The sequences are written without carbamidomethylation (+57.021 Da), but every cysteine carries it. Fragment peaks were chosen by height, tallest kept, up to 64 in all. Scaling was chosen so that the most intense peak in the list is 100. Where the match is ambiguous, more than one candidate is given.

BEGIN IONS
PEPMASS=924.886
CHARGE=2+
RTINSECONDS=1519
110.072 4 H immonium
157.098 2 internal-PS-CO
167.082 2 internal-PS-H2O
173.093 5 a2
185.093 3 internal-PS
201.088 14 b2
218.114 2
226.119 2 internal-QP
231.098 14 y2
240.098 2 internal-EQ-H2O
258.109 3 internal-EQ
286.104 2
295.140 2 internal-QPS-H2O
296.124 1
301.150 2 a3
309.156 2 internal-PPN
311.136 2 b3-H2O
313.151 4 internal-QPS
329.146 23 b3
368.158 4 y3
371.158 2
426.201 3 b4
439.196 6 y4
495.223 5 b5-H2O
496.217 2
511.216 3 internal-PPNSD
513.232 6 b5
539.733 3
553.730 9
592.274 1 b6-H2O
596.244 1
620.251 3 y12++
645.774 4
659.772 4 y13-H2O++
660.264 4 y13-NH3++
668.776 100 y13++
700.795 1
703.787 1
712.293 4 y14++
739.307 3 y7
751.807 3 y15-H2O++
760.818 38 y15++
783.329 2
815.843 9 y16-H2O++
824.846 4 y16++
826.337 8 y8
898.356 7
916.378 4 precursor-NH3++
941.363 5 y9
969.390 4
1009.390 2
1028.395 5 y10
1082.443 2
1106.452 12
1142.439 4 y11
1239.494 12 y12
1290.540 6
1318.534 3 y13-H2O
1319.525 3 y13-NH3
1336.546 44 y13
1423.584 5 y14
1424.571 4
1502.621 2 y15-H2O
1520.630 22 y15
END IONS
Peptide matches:
#1 AEQPSPPNSDSGQDAHPD, confident
Mods: none
Formula: C74H109N23O33
Calculated mass: 1847.7558 Da
From protein: Spindlin interactor and repressor of chromatin-binding protein (SPINDOC, Q9BUA3)
Protein positions: 144-161
Protein's organism: Homo sapiens

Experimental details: Material from Homo sapiens was analysed. Ions fragmented via HCD.